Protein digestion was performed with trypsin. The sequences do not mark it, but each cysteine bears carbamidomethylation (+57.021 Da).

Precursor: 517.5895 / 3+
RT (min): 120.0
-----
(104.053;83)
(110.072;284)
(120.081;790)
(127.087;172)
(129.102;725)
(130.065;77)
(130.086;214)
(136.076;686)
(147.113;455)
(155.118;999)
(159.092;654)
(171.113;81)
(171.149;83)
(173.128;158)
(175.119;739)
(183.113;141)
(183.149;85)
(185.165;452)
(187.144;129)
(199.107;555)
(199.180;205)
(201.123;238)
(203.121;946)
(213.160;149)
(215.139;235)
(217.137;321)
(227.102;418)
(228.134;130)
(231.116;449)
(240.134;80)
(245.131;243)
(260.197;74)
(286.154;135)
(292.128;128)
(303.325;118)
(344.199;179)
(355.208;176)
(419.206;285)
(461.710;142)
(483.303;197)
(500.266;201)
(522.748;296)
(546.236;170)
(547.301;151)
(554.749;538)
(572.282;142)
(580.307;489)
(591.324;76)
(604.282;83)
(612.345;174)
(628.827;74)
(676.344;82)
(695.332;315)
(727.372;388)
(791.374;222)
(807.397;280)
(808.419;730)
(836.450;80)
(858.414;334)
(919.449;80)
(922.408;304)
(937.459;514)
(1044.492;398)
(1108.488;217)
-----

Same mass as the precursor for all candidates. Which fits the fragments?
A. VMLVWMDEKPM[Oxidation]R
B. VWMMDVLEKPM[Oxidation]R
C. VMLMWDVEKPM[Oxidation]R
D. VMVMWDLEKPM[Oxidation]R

A; VMLVWMDEKPM[Oxidation]R. b and y ions that find a matching peak: 12 for A, 5 for B, 7 for C and 5 for D.

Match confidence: 0.99
Annotated peaks:
y1: 175.119
y3: 419.206
y4: 547.301
y5: 676.344
y6: 791.374
y7: 922.408
y7++: 461.710
y8: 1108.488
y8++: 554.749
y9++: 604.282
b2: 231.116
b3: 344.199
y3-CH4SO: 355.208
y4-CH4SO: 483.303
y5-CH4SO: 612.345
y6-CH4SO: 727.372
y7-CH4SO: 858.414
y8-CH4SO: 1044.492
y8-CH4SO++: 522.748
y8-NH3++: 546.236
y9-CH4SO++: 572.282
a2: 203.121
immonium M: 104.053
immonium W: 159.092